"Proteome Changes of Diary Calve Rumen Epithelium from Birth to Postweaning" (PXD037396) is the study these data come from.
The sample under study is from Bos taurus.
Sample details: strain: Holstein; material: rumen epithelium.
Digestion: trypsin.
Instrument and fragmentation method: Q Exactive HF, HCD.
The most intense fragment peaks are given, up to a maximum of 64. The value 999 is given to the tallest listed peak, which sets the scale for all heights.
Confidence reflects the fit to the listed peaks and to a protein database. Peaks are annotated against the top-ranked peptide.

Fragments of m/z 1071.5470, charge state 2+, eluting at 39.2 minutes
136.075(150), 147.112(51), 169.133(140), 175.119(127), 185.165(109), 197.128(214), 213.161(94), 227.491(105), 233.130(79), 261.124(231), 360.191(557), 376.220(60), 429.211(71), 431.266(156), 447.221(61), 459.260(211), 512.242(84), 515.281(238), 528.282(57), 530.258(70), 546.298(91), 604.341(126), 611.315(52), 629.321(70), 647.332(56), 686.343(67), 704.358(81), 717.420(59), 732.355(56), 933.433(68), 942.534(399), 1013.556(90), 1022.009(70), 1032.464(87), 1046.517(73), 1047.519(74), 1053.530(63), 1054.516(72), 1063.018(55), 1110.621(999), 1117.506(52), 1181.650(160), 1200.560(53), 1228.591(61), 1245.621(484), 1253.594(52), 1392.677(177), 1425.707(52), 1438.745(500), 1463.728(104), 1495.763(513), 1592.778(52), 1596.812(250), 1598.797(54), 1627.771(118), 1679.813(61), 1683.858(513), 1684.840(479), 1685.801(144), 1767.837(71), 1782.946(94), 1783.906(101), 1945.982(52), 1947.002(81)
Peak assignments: Imm-Y = 136.075; a2 = 169.133; y1 = 175.119; b2 = 197.128; int(PY-CO) = 233.130; int(PY) = 261.124; b3 = 360.191; a4 = 431.266; int(PYVS) = 447.221; b4 = 459.260; b5-H2O = 528.282; b5 = 546.298; y5 = 604.341; b6-H2O = 629.321; b6 = 647.332; b7-H2O = 686.343; b7 = 704.358; y6 = 717.420; y8 = 942.534; y9 = 1013.556; y19++ = 1022.009; b10 = 1032.464; y10 = 1110.621; y11 = 1181.650; b12 = 1200.560; b14 = 1425.707; y13 = 1438.745; y14 = 1495.763; y15 = 1596.812; y16 = 1683.858; y17 = 1782.946; y18 = 1945.982; y18 iso1 = 1947.002
Putative peptide: VPYVSTGPC(cam)APAPQLSTQIR
Probability correct: 99%
Molecular formula: C94H152N26O29S
Monoisotopic mass: 2141.0939 Da
Mass error: -6.8 ppm
Bond coverage: 14 of 19
Protein match: Keratin 36 (KRT36, F1MI98)
Protein positions: 416-435
Taxon: Bos taurus
Observed mass: 2141.079 Da
Order not shown by the fragments: P8-C9, P13-Q14, S16-I19